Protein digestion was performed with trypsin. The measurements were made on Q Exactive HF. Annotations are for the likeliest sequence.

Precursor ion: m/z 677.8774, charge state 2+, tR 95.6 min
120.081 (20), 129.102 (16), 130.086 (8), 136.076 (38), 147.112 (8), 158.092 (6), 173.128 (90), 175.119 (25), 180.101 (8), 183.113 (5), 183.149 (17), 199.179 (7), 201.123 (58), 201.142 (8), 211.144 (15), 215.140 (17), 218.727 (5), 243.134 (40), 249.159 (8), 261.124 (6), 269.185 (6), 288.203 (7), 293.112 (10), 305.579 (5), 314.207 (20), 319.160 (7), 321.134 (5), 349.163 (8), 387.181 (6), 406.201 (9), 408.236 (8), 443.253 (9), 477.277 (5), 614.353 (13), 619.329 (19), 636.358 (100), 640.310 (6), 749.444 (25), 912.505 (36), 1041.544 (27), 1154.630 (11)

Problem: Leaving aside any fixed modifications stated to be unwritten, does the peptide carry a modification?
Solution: Negative.

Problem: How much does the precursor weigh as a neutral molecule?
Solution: Evaluating 2 × (m/z − 1.00728) gives 1353.740 Da.

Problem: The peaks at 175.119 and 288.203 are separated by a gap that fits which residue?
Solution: The interval measures 113.084 and matches leucine or isoleucine (L/I), residue mass 113.084.

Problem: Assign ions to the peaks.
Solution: 175.119 is y1 +R | 288.203 is y2 +L | 636.358 is y5 +PNH | 749.444 is y6 +I | 912.505 is y7 +Y | 1041.544 is y8 +E | 1154.630 is y9 +L | 201.123 is b2 +SL | 314.207 is b3 +L | 443.253 is b4 +E | 158.092 is y1-17 | 408.236 is y3-17 | 619.329 is y5-17 | 183.113 is b2-18 | 173.128 is a2 | 183.149 is IP-28 internal | 211.144 is IP internal | 215.140 is LE-28 internal | 243.134 is LE internal | 293.112 is EY internal | 349.163 is PNH internal | 136.076 is Imm-Y

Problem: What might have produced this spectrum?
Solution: SLLEYIPNHLR
ID confidence: 99%
Other candidates: n/a

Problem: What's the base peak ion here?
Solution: m/z 636.358, ion y5, the last 5 residues (PNHLR), charge 1+.